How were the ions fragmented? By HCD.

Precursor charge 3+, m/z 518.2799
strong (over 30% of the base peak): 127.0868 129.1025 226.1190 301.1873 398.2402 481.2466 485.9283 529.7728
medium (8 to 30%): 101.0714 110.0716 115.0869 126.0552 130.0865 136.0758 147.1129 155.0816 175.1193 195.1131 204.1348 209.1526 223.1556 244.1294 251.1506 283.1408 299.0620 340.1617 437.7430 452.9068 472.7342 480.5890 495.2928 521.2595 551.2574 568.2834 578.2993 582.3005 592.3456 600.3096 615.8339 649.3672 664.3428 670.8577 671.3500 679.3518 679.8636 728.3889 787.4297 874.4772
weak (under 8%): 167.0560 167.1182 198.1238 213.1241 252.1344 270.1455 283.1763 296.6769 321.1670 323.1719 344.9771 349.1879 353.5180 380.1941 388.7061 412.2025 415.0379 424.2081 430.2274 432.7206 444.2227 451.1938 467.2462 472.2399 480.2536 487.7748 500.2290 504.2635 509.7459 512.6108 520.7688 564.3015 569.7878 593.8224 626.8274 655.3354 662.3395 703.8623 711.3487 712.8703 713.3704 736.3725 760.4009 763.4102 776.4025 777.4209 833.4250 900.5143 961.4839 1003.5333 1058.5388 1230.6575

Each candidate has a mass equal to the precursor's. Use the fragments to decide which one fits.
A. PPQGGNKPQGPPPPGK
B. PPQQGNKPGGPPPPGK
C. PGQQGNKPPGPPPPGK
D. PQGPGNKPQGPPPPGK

A. Matching b and y ions: 29 for A, 21 for B, 18 for C and 26 for D.

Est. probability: 0.99
Labelled peaks:
101.0714 → Q immonium
127.0868 → int. GP-CO
129.1025 → y1-H2O
130.0865 → y1-NH3
147.1129 → y1
155.0816 → int. GP
167.1182 → a2
195.1131 → b2
198.1238 → int. PQ-CO
204.1348 → y2
226.1190 → int. PQ
252.1344 → int. GPP
283.1408 → int. PQG
283.1763 → y3-H2O
296.6769 → y6(2+)
301.1873 → y3
323.1719 → b3
340.1617 → int. PQGG
349.1879 → int. GPPP
380.1941 → b4
388.7061 → b8(2+)
398.2402 → y4
437.7430 → y9(2+)
444.2227 → b9-NH3(2+)
472.2399 → b10-H2O(2+)
472.7342 → b10-NH3(2+)
481.2466 → b10(2+)
485.9283 → y15(3+)
495.2928 → y5
520.7688 → b11-H2O(2+)
521.2595 → b11-NH3(2+)
529.7728 → b11(2+)
551.2574 → b6
569.7878 → b12-NH3(2+)
578.2993 → b12(2+)
582.3005 → int. PQGGNK
592.3456 → y6
615.8339 → y13(2+)
626.8274 → b13(2+)
649.3672 → y7
671.3500 → y14-NH3(2+)
679.3518 → b7
679.8636 → y14(2+)
703.8623 → b15(2+)
728.3889 → y15(2+)
760.4009 → y8-NH3
776.4025 → b8
777.4209 → y8
874.4772 → y9
961.4839 → b10
1058.5388 → b11
1230.6575 → y13